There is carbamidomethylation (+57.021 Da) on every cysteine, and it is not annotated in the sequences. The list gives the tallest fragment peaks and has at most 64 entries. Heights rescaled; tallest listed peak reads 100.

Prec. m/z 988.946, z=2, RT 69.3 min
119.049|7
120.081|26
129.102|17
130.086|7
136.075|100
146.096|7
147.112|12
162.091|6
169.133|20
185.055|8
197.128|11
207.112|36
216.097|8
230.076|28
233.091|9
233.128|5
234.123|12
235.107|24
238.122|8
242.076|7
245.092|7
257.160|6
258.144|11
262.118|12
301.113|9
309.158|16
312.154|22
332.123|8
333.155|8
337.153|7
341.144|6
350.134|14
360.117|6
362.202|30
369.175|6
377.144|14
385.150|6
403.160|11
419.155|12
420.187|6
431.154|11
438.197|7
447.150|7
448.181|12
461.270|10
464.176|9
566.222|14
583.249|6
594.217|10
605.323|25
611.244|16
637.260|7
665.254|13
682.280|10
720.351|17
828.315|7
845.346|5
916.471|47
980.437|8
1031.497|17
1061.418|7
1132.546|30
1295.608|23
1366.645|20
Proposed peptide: YADNFAYTDPVDGSVSQK
Chance of being right: 99%
PTMs: none; Explained intensity: 81%; Backbone bonds with an ion: 13 of 17; Protein: phosphoglucomutase (alpha-D-glucose-1,6-bisphosphate-dependent) (Bm13746, A0A1I9G399); Position in protein: 477-494; Residues the ladder does not order: Y1-A2, P10-V11, G13-S14, S16-Q17
Interpreted peaks:
119.049|7 unassigned
120.081|26 Imm-F
129.102|17 y1-H2O
130.086|7 y1-NH3
136.075|100 Imm-Y
146.096|7 unassigned
147.112|12 y1
162.091|6 unassigned
169.133|20 int PV-CO
185.055|8 unassigned
197.128|11 int PV
207.112|36 a2
216.097|8 int SQ
230.076|28 int DN
233.091|9 unassigned
233.128|5 unassigned
234.123|12 int NF-CO
235.107|24 b2
238.122|8 unassigned
242.076|7 unassigned
245.092|7 unassigned
257.160|6 y2-H2O
258.144|11 y2-NH3
262.118|12 int NF
301.113|9 int ADN
309.158|16 unassigned
312.154|22 int DPV
332.123|8 b3-H2O
333.155|8 int NFA
337.153|7 unassigned
341.144|6 unassigned
350.134|14 b3
360.117|6 unassigned
362.202|30 y3
369.175|6 int PVDG
377.144|14 int DNF
385.150|6 unassigned
403.160|11 unassigned
419.155|12 unassigned
420.187|6 unassigned
431.154|11 unassigned
438.197|7 unassigned
447.150|7 b4-NH3
448.181|12 int ADNF
461.270|10 y4
464.176|9 b4
566.222|14 unassigned
583.249|6 a5
594.217|10 b5-NH3
605.323|25 y6
611.244|16 b5
637.260|7 unassigned
665.254|13 b6-NH3
682.280|10 b6
720.351|17 y7
828.315|7 b7-NH3
845.346|5 b7
916.471|47 y9
980.437|8 precursor-NH3++
1031.497|17 y10
1061.418|7 b9
1132.546|30 y11
1295.608|23 y12
1366.645|20 y13

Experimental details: The sample originates from Brugia malayi. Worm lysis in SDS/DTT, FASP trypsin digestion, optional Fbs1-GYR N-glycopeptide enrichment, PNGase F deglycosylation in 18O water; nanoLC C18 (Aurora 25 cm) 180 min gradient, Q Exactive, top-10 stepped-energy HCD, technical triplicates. Recorded for this sample: material: microfilariae; time: microfilariae; treatment: PNGase F deglycosylation in 18O water; extract: total tryptic peptides (no enrichment). Proteins were subjected to digestion with trypsin. Spectra from Q Exactive, fragmentation method HCD.